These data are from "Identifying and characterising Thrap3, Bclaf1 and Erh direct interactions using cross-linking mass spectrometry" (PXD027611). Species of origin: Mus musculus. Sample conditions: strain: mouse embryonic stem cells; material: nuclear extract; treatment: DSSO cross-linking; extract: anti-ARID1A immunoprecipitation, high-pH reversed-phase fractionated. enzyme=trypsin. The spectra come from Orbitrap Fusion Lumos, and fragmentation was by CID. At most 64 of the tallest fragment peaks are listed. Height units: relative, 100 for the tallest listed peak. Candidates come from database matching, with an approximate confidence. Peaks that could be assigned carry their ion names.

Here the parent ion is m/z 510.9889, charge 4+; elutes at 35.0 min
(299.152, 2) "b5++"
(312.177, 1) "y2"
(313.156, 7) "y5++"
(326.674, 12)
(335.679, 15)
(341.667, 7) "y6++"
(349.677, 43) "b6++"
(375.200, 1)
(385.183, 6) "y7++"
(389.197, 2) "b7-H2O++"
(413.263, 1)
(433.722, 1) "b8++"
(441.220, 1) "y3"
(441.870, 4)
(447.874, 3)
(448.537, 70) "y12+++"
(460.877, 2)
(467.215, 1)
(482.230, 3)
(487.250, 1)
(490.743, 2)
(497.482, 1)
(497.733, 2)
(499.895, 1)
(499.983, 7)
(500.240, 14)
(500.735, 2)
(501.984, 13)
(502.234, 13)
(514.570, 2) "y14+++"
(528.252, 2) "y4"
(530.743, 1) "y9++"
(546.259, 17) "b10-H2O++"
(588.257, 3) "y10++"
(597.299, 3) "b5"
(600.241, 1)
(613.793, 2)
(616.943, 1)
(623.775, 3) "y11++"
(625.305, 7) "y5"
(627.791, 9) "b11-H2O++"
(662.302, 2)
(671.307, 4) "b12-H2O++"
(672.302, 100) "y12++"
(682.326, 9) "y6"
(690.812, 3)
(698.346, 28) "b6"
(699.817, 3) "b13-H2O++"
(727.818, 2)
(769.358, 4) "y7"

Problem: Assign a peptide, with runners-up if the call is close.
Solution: RDLDPTPADQYSGPSEHR
Confidence: 0.99
Alternative assignments: none in contention

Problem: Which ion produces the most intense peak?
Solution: m/z 672.302 is assigned as y12++, that is, the last 12 residues (PADQYSGPSEHR), charge 2+.

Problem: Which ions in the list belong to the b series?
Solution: b5, b6 and b8.

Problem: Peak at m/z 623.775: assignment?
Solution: That peak, m/z 623.775, is y11++: the last 11 residues (ADQYSGPSEHR), charge 2+.